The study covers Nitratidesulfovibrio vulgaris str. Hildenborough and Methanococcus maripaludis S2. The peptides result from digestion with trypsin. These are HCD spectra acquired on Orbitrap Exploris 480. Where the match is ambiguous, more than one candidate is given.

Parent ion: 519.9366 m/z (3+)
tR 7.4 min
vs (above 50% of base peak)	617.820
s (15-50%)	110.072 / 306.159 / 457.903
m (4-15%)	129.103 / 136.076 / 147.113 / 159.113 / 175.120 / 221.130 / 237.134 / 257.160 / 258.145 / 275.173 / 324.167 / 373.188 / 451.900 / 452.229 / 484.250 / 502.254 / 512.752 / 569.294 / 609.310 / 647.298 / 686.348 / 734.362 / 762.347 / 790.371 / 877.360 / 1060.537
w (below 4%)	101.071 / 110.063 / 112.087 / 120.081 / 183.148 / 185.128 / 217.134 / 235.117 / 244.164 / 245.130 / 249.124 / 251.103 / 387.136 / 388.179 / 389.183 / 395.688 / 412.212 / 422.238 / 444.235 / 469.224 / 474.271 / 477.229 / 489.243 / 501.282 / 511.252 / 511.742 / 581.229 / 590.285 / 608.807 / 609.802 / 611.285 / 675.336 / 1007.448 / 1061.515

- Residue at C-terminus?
  R, that is, arginine.

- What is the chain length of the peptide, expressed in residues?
  The peptide is 14 residues long.

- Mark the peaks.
  175.120 → y1+ +R
611.285 → y5+
477.229 → y8++ +GER
512.752 → y9++ +A
569.294 → y10++ +L
617.820 → y11++ +P
412.212 → y11+++
686.348 → y12++ +H
457.903 → y12+++
324.167 → b3+ +SVH
609.310 → y11-NH3++
306.159 → b3-H2O+
159.113 → a2+
185.128 → internal-LA
237.134 → internal-VH
110.072 → imm. H
112.087 → imm. R-NH3

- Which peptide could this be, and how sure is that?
  SVHPLAGERPSHDR
Probability correct: 99%